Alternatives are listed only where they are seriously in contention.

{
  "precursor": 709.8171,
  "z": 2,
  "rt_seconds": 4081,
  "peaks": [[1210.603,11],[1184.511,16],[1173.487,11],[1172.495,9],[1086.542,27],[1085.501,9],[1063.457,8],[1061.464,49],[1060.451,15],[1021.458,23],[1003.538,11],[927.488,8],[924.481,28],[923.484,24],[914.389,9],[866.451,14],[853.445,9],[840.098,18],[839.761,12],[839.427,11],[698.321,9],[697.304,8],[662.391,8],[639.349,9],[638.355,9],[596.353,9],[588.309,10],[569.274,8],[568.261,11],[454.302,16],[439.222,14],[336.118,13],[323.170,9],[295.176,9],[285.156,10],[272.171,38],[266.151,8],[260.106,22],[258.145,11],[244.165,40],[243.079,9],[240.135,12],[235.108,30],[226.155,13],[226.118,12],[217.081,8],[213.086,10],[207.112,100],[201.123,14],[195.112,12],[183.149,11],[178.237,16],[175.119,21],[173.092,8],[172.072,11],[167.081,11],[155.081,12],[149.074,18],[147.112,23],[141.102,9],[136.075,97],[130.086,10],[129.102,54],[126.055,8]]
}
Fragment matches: 129.102 is y1-H2O; 130.086 is y1-NH3; 136.075 is imm(Y); 147.112 is y1; 207.112 is a2; 226.155 is y2-H2O; 235.108 is b2; 244.165 is y2; 336.118 is int(YGD); 454.302 is y4; 638.355 is y6-H3PO4; 923.484 is y9-H3PO4; 924.481 is y9-H3PO4 M+1; 1021.458 is y9; 1086.542 is y10-H3PO4; 1184.511 is y10
Leading candidate: SFYGDLDS(ph)PLPK (99%)
Formula: C62H92N13O23P
Precursor error: +2.1 ppm
Matched intensity: 47%
From protein: Microtubule cross-linking factor 3 (Mtcl3, Q6NZL0)
Organism: Mus musculus
Measured neutral mass: 1417.620 Da
Residues the ladder does not order: S1-F2, G4-S8, P9-L10

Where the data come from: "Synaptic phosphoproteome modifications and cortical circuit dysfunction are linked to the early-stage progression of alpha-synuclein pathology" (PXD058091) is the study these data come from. Organism: Mus musculus. Sample details: strain: C57; material: sensorimotor cortex homogenate; treatment: alpha-synuclein preformed fibrils; time: 3 months post-injection; extract: phosphopeptide enrichment (PolyMAC). Proteins were digested with trypsin. Instrument used: Orbitrap Fusion Lumos. Fragmentation used: HCD.